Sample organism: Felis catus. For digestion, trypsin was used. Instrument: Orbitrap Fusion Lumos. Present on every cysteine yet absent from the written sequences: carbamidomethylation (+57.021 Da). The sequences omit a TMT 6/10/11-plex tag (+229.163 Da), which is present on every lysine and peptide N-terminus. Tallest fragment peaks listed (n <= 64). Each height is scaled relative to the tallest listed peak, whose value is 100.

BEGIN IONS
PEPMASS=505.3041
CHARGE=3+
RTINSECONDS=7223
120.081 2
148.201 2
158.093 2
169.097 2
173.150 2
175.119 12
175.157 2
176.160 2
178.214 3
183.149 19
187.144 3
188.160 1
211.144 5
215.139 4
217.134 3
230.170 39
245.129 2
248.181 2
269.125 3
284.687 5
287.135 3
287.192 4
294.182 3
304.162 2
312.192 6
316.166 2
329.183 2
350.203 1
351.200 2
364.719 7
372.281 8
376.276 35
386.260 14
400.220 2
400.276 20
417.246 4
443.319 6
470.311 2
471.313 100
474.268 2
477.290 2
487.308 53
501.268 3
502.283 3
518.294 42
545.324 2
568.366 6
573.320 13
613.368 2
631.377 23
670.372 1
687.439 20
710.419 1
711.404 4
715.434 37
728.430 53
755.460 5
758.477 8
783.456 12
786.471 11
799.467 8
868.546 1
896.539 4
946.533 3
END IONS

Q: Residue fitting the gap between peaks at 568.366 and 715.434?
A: Gap: 147.068 | Match: phenylalanine (F) | Residue mass: 147.068

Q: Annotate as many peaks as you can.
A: 175.119 y1 +R, 304.162 y2 +E, 417.246 y3 +L, 518.294 y4 +T, 631.377 y5 +I, 728.430 y6 +P, 364.719 y6++, 799.467 y7 +A, 946.533 y8 +F, 287.192 b1 +G, 400.276 b2 +L, 471.313 b3 +A, 568.366 b4 +P, 715.434 b5 +F, 786.471 b6 +A, 158.093 y1-NH3, 287.135 y2-NH3, 400.220 y3-NH3, 501.268 y4-NH3, 613.368 y5-H2O, 710.419 y6-H2O, 711.404 y6-NH3, 372.281 a2, 443.319 a3, 687.439 a5, 758.477 a6, 169.097 int AP, 183.149 int PI-CO, 187.144 int IT-CO, 211.144 int PI, 215.139 int IT, 217.134 int PF-CO, 245.129 int PF, 294.182 int PIT-H2O, 312.192 int PIT, 316.166 int APF, 120.081 immonium F, 230.170 intact tag

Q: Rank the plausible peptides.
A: GLAPFAPITLER (confidence 0.99)

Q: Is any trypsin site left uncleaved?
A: Missed sites: 0.

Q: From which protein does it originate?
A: Angiotensinogen (AGT, A0ABI7XUA2), residues 217 to 228.

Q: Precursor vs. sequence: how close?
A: That is an error of +2.5 ppm, since the calculated m/z is 505.3028.

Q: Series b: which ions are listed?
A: b1, b2, b3, b4, b5 and b6.